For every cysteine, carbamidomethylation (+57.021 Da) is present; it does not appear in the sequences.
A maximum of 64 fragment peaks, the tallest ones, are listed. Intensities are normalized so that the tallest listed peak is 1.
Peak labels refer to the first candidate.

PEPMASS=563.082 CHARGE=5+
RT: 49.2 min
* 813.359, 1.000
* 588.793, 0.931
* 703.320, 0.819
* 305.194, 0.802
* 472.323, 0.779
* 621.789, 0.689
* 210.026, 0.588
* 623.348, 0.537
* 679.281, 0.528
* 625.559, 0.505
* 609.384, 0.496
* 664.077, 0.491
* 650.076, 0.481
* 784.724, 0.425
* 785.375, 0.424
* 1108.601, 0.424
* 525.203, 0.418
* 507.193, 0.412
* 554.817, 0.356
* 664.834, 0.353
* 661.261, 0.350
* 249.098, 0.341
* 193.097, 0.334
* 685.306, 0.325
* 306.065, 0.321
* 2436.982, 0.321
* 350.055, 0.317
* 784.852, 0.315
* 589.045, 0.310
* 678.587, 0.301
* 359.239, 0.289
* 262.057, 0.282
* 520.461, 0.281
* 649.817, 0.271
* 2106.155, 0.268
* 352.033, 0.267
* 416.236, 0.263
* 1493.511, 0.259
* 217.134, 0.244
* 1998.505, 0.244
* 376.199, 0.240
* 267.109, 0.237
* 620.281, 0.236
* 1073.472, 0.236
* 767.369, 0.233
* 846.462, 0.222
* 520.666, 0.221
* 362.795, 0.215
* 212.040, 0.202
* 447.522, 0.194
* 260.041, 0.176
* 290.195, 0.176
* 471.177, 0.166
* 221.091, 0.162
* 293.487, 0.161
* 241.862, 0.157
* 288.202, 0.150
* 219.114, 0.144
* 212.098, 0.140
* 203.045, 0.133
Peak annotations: 288.202 y2, 359.239 y3, 472.323 y4, 609.384 y5, 305.194 y5²⁺, 554.817 y11²⁺, 623.348 y12²⁺, 784.724 y22³⁺
Call: TGGPFGTMRFDAEQAHGANSGIHIALR
Posterior probability: 0.90
Alternative assignments: none
Modifications: none
Molecular formula: C121H187N39O37S
Calculated monoisotopic mass: 2810.3671 Da
Intensity explained: 18%
Bond coverage: 7 of 26
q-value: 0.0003
From protein: L-ascorbate peroxidase 1, cytosolic (APX1, Q05431)
Protein's organism: Arabidopsis thaliana
Order not shown by the fragments: T1-F5, G6-A15, G17-I22, L26-R27

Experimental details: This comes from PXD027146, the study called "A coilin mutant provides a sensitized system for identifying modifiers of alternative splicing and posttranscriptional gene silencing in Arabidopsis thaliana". Sample source (organism): Arabidopsis thaliana. Experimental condition: strain: Col-0; material: seedlings; time: 2 weeks old. The proteins had been digested by trypsin. Precursors were fragmented using HCD; instrument: Q Exactive.